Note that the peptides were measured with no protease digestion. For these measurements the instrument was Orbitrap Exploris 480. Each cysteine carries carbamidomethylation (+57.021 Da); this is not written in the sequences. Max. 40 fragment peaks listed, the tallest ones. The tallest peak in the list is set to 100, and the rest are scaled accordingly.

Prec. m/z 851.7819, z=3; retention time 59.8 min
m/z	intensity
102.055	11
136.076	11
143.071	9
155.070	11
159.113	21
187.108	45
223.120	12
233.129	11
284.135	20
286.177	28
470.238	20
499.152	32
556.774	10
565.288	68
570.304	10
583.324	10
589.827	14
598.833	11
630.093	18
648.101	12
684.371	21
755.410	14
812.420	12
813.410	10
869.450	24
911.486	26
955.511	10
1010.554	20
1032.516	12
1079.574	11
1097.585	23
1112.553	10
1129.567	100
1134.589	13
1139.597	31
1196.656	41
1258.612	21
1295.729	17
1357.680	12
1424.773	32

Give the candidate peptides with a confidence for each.
SVVPSPKVSDTVVEPYNATLSVHQ - very high, 99%

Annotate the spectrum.
imm. E at 102.055, imm. Y at 136.076, a2+ at 159.113, b2+ at 187.108, y2+ at 284.135, b3+ at 286.177, y4+ at 470.238, y10-NH3++ at 556.774, y10++ at 565.288, y5+ at 583.324, b12-H2O++ at 589.827, b12++ at 598.833, y6+ at 684.371, y7+ at 755.410, y8+ at 869.450, y9+ at 1032.516, b11-H2O+ at 1079.574, b11+ at 1097.585, y10-NH3+ at 1112.553, y10+ at 1129.567, y21++ at 1134.589, b12+ at 1196.656, y11+ at 1258.612, b13+ at 1295.729, y12+ at 1357.680, b14+ at 1424.773

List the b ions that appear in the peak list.
b2, b3, b11, b12, b13 and b14.

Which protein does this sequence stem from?
Tubulin beta-4A chain (TUBB4A, P04350), residues 168 to 191 (not unique: other genes encoding it, 2).

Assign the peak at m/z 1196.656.
The peak at m/z 1196.656 comes from b12+, that is, the first 12 residues (SVVPSPKVSDTV), charge 1+.